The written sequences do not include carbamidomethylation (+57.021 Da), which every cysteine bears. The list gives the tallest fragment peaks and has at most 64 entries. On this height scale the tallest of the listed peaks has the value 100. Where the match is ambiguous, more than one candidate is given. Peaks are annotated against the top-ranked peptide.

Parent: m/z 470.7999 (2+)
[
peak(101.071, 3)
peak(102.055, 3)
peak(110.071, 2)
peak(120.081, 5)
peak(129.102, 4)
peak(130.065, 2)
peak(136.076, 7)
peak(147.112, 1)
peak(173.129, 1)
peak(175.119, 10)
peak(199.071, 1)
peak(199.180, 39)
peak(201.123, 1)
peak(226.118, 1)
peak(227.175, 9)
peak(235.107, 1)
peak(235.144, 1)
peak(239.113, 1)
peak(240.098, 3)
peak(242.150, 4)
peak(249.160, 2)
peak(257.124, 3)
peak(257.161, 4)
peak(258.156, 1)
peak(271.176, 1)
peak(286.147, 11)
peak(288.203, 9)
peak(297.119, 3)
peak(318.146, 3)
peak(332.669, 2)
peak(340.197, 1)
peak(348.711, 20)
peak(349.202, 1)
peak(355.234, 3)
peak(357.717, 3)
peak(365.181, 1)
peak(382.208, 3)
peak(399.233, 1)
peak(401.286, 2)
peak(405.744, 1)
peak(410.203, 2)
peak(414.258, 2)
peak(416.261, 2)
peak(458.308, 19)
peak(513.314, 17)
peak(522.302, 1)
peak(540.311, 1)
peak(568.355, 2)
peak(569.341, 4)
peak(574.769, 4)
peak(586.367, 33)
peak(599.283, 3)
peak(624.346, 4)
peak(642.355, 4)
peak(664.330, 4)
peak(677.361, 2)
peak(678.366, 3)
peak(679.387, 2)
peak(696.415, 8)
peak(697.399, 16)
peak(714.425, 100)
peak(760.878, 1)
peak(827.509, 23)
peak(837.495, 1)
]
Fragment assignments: [(714.43, "y6"), (199.18, "a2"), (586.37, "y5"), (827.51, "y7"), (458.31, "y4"), (697.40, "y6-NH3"), (175.12, "y1"), (227.18, "b2"), (288.20, "y2"), (242.15, "IQ internal"), (569.34, "y5-NH3"), (101.07, "immonium Q"), (357.72, "y6²⁺"), (257.12, "QQ internal"), (355.23, "b3"), (414.26, "y7²⁺"), (401.29, "y3"), (405.74, "y7-NH3²⁺"), (349.20, "y6-NH3²⁺"), (271.18, "y2-NH3"), (522.30, "b5-H2O"), (540.31, "b5")]
Putative peptide: IIQQGLIR
Probability: 0.99
Competing matches: none
Mods: none
Elemental formula: C42H77N13O11
Precursor error: -1.4 ppm
Matched intensity: 67%
Bonds covered: 7 of 7
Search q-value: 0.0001
Organism: Homo sapiens
Neutral mass: 939.585 Da
Residues the ladder does not order: none

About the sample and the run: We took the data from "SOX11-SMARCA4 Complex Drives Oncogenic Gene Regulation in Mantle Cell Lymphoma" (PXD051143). Organism(s): Homo sapiens. Recorded for this sample: strain: JVM2; material: nuclear protein extract; genotype: BioID2-SOX11 fusion; treatment: doxycycline 0.1 ug/mL and biotin 50 uM; time: 24 h; extract: streptavidin pull-down of biotinylated proteins. Cleavage enzyme: trypsin. These are HCD spectra acquired on Orbitrap Fusion Lumos.